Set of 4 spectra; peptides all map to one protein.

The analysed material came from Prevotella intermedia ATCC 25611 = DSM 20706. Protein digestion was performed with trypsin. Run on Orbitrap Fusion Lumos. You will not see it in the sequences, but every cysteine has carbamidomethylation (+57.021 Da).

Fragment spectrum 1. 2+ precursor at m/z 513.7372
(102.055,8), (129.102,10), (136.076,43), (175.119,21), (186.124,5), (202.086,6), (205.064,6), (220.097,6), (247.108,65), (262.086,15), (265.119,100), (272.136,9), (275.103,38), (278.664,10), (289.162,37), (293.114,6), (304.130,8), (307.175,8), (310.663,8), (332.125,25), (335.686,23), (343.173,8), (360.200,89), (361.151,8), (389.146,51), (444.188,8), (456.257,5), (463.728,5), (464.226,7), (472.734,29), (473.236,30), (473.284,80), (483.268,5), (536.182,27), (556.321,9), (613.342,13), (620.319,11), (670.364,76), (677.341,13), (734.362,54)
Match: EYGGM(+15.99)LANR (0.99)
Interpreted peaks:
102.055	a(1)
136.076	immonium Y
175.119	y(1)
205.064	int. GM(+15.99)
262.086	int. GGM(+15.99)
265.119	a(2)
272.136	y(2)-NH3
275.103	b(2)-H2O
278.664	y(5)-CH4SO 2+
289.162	y(2)
293.114	b(2)
310.663	y(5) 2+
332.125	b(3)-H2O
343.173	y(3)-NH3
360.200	y(3)
389.146	b(4)-H2O
456.257	y(4)-NH3
473.284	y(4)
536.182	b(5)-H2O
556.321	y(5)-CH4SO
613.342	y(6)-CH4SO
620.319	y(5)
670.364	y(7)-CH4SO
677.341	y(6)
734.362	y(7)

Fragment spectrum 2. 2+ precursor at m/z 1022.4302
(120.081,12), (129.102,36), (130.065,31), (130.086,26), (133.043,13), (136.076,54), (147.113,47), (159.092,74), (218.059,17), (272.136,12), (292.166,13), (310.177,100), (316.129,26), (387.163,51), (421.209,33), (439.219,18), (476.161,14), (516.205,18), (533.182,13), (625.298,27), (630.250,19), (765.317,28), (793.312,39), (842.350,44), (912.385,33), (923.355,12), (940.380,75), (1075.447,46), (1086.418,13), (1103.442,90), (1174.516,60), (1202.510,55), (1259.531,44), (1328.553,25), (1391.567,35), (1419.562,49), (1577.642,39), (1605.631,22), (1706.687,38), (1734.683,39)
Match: RDDENYFYVGCWEYK (0.99)
Interpreted peaks:
120.081	immonium F
129.102	y(1)-H2O
130.086	y(1)-NH3
133.043	immonium C(cam)
136.076	immonium Y
147.113	y(1)
159.092	immonium W
218.059	int. GC
272.136	b(2)
292.166	y(2)-H2O
310.177	y(2)
316.129	int. WE
387.163	b(3)
421.209	y(3)-H2O
439.219	y(3)
476.161	int. CWE
516.205	b(4)
533.182	int. GCWE
625.298	y(4)
630.250	b(5)
765.317	a(6)
793.312	b(6)
842.350	y(6)
912.385	a(7)
923.355	b(7)-NH3
940.380	b(7)
1075.447	a(8)
1086.418	b(8)-NH3
1103.442	b(8)
1174.516	a(9)
1202.510	b(9)
1259.531	b(10)
1391.567	a(11)
1419.562	b(11)
1577.642	a(12)
1605.631	b(12)
1706.687	a(13)
1734.683	b(13)

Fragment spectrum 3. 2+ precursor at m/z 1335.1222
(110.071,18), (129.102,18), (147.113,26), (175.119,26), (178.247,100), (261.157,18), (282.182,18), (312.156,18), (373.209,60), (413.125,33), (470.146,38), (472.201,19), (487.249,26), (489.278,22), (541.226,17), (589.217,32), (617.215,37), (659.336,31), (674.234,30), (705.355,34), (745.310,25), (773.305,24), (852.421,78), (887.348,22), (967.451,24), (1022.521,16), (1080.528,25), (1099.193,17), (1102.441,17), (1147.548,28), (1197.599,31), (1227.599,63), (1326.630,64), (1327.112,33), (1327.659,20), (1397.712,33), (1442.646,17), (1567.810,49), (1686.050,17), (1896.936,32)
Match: CDHGFGVNNTGLAVFLDFSESINR (0.99)
Interpreted peaks:
110.071	immonium H
175.119	y(1)
413.125	b(3)
470.146	b(4)
489.278	y(4)
589.217	a(5)
617.215	b(5)
674.234	b(6)
705.355	y(6)
745.310	a(7)
773.305	b(7)
852.421	y(7)
887.348	b(8)
967.451	y(8)
1080.528	y(9)
1102.441	b(10)
1197.599	y(22) 2+
1227.599	y(10)
1397.712	y(12)
1442.646	b(14)
1567.810	y(14)
1896.936	y(17)

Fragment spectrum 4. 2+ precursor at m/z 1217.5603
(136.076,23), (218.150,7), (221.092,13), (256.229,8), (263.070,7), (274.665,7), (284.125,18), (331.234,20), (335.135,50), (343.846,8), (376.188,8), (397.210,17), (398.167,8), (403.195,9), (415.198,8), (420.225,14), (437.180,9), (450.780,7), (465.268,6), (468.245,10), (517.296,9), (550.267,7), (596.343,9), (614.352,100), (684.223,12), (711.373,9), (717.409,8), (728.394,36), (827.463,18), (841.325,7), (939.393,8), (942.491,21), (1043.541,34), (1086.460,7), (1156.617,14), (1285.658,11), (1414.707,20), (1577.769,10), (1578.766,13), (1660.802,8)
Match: YGNLFDM(+15.99)YEEITDVNPGELAK (0.99)
Interpreted peaks:
136.076	immonium Y
218.150	y(2)
221.092	b(2)
263.070	int. DM(+15.99)
284.125	int. PGE
331.234	y(3)
335.135	b(3)
376.188	int. LFD
397.210	int. PGEL
398.167	int. NPGE
468.245	int. PGELA
517.296	y(5)
596.343	y(6)-H2O
614.352	y(6)
711.373	y(7)-NH3
728.394	y(7)
827.463	y(8)
942.491	y(9)
1043.541	y(10)
1156.617	y(11)
1285.658	y(12)
1414.707	y(13)
1577.769	y(14)
1578.766	y(14) isotope
1660.802	y(15)-CH4SO

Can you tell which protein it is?
succinate dehydrogenase (sdhA, A0A0S3UKA6).

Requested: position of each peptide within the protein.
EYGGMLANR (139-147), CDHGFGVNNTGLAVFLDFSESINR (350-373), YGNLFDMYEEITDVNPGELAK (383-403), RDDENYFYVGCWEYK (618-632).

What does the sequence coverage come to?
69 of 660 residues covered (10%).